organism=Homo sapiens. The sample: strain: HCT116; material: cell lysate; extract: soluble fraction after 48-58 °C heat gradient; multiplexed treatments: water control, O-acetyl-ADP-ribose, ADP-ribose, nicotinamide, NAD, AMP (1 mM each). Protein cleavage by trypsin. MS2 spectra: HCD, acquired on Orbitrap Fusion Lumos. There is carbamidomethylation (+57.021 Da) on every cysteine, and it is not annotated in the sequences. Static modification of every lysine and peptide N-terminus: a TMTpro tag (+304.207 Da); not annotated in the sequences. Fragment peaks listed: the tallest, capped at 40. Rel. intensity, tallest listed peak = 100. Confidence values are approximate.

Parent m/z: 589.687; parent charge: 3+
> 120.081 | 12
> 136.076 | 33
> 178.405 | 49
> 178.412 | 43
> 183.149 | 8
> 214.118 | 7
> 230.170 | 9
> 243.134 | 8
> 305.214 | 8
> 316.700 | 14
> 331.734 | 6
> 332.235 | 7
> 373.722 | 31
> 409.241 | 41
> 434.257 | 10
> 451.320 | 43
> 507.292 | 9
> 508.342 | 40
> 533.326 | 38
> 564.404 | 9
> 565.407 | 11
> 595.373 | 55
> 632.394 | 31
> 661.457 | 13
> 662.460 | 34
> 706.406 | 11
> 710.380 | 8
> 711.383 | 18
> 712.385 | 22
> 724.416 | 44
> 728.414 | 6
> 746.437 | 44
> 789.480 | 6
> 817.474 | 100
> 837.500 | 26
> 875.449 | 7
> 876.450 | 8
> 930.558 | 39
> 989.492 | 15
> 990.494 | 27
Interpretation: EVVNAIIESGK
Assignment confidence: high
PTMs: only the fixed ones | Formula: C66[13C]14H137N15[15N]4O24 | Cleavages seen: 10 of 10 | Protein match: LanC-like protein 2 (LANCL2, Q9NS86) | Location: 226-236 | Taxon: Homo sapiens | Measured neutral mass: 1766.039 Da | Residues the ladder does not order: none
Ions assigned:
214.118,internal VN
243.134,internal IE
305.214,tag ion
434.257,b(1)
451.320,y(1)
508.342,y(2)
533.326,b(2)
595.373,y(3)
632.394,b(3)
706.406,y(4)-H2O
724.416,y(4)
746.437,b(4)
789.480,a(5)
817.474,b(5)
837.500,y(5)
930.558,b(6)